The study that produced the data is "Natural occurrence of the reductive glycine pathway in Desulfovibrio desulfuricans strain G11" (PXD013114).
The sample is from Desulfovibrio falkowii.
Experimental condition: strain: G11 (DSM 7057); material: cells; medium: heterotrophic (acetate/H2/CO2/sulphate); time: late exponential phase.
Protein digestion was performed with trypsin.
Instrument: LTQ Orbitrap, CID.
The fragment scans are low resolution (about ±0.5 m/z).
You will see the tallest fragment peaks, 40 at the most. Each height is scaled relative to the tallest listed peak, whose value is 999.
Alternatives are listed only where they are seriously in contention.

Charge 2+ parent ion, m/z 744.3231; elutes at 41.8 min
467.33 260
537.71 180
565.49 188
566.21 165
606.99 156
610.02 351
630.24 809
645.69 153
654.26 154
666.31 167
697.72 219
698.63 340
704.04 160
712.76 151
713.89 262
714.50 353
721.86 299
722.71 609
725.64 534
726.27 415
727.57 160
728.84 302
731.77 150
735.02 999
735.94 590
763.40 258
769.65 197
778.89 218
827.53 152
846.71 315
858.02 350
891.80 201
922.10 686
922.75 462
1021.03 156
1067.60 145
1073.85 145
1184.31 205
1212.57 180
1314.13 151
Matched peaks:
ion	m/z
y5	630.24
y7 +YE	922.10
y8 +V	1021.03
y9 +Y	1184.31
b4	566.21
b5 +Y	728.84
b6 +E	858.02
parent-18^2	735.02
Interpretation: C(pam)EYVYEPQEEK
Chance of being right: 0.99
Runners-up: none found
Chemical formula: C65H94N14O24S | Calculated monoisotopic mass: 1486.6286 Da | Cleavages seen: 5 of 10 | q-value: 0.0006 | Protein match: ATP synthase gamma chain (atpG, A0ABQ0ECP6) | Order taken from the database: C1-E2, P7-K11